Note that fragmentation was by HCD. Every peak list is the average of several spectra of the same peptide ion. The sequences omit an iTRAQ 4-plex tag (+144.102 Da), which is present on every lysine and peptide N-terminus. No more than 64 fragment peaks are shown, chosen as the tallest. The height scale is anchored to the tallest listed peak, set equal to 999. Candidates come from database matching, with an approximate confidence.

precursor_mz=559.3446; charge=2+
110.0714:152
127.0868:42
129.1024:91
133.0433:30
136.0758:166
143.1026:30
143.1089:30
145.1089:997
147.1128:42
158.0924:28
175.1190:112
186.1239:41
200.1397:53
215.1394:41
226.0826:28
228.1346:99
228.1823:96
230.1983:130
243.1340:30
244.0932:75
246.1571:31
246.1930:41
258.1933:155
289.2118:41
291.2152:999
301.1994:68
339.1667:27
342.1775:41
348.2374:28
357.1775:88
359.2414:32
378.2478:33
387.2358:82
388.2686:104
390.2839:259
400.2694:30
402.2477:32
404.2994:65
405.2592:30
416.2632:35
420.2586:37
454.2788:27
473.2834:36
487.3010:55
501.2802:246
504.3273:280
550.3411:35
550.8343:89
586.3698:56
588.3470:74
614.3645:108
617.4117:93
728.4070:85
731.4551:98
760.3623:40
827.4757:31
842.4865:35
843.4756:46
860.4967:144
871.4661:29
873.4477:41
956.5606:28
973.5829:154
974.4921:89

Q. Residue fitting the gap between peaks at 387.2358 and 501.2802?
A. Delta = 114.0444; match: asparagine (N) (residue mass 114.0429).

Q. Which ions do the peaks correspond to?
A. {"y1 +K": 291.2152, "y2 +V": 390.2839, "y3 +N": 504.3273, "y4 +I": 617.4117, "y5 +N": 731.4551, "y6 +E": 860.4967, "b1 +I": 258.1933, "b2 +E": 387.2358, "b3 +N": 501.2802, "b4 +I": 614.3645, "b5 +N": 728.4070, "b6 +V": 827.4757, "y3-NH3": 487.3010, "y6-H2O": 842.4865, "y6-NH3": 843.4756, "a1": 230.1983, "a2": 359.2414, "a3": 473.2834, "a4": 586.3698, "prec-H2O 2+": 550.3411, "prec-NH3 2+": 550.8343, "NI-CO internal": 200.1397, "EN-H2O internal": 226.0826, "NI internal": 228.1346, "EN internal": 244.0932, "ENI-H2O internal": 339.1667, "NIN internal": 342.1775, "ENI internal": 357.1775, "tag ion": 145.1089}

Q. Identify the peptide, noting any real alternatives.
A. IENINVK
Conf.: almost certain, 99%